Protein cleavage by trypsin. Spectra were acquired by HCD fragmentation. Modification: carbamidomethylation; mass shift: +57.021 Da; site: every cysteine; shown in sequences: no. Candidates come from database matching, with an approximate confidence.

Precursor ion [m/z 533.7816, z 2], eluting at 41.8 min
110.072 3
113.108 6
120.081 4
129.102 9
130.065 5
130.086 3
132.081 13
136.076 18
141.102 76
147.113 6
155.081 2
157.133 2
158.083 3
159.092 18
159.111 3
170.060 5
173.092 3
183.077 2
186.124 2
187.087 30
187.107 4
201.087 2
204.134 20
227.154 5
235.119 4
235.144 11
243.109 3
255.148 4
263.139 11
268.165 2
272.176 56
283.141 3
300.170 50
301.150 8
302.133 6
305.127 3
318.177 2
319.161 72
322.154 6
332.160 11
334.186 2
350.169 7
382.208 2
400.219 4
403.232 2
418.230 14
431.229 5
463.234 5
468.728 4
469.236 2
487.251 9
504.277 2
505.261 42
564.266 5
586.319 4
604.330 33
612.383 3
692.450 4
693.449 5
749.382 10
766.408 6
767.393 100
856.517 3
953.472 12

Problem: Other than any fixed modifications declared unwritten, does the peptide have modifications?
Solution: Yes, it is modified: deamidation on N7.

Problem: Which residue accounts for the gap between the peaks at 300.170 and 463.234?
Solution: The gap comes to 163.064. The residue that fits is tyrosine (Y), residue mass 163.063.

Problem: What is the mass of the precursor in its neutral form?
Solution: With 1.00728 as the proton mass, (m/z − 1.00728) × 2 = 1065.549 Da.

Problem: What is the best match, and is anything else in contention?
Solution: LWYVSVN[+0.9840]GK
ID confidence: 0.99

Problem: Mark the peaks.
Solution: 129.102 -> y1-H2O, 130.086 -> y1-NH3, 136.076 -> immonium Y, 147.113 -> y1, 159.092 -> immonium W, 186.124 -> y2-H2O, 187.107 -> y2-NH3, 204.134 -> y2, 235.144 -> int. YV-CO, 263.139 -> int. YV, 272.176 -> a2, 300.170 -> b2, 301.150 -> y3-H2O, 302.133 -> y3-NH3, 319.161 -> y3, 332.160 -> int. YVS-H2O, 350.169 -> int. YVS, 400.219 -> y4-H2O, 418.230 -> y4, 463.234 -> b3, 468.728 -> y8-NH3^2+, 487.251 -> y5-H2O, 505.261 -> y5, 586.319 -> y6-H2O, 604.330 -> y6, 749.382 -> y7-H2O, 767.393 -> y7, 953.472 -> y8